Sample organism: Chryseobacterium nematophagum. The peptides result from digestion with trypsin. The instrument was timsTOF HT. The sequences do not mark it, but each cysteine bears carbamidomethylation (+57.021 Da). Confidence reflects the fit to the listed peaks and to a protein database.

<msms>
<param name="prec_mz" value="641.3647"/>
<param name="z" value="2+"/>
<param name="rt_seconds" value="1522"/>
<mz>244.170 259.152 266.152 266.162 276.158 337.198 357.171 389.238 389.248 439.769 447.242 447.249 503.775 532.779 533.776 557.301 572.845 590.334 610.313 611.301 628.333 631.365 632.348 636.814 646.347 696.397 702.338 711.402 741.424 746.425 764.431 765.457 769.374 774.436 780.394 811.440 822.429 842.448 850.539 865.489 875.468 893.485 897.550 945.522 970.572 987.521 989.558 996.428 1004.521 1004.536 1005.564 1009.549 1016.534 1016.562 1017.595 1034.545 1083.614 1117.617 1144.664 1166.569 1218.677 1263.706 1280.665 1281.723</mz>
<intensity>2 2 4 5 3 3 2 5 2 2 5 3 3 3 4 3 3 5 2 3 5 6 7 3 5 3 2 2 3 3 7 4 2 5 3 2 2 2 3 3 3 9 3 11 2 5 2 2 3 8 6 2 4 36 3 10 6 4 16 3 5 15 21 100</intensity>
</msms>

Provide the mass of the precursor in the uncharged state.
Evaluating 2 × (m/z − 1.00728) gives 1280.715 Da.

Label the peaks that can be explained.
1281.72 -> prec, 1016.56 -> y9, 1144.66 -> y10, 945.52 -> y8, 893.49 -> b8, 632.35 -> prec-H2O++, 764.43 -> b7, 631.37 -> y5, 447.24 -> b8++, 389.24 -> y3, 266.16 -> b2, 1117.62 -> b10-H2O, 337.20 -> b3, 276.16 -> y2, 746.43 -> b7-H2O, 865.49 -> a8, 875.47 -> b8-H2O

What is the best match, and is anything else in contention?
HKASLNLELEK (0.99)

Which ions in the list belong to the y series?
y2, y3, y5, y8, y9 and y10.

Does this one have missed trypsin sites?
1 skipped, after K2.

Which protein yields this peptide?
Uncharacterized protein (D1632_00145, A0A3M7LEV2), residues 53 to 63; it is shared, with other genes numbering 1.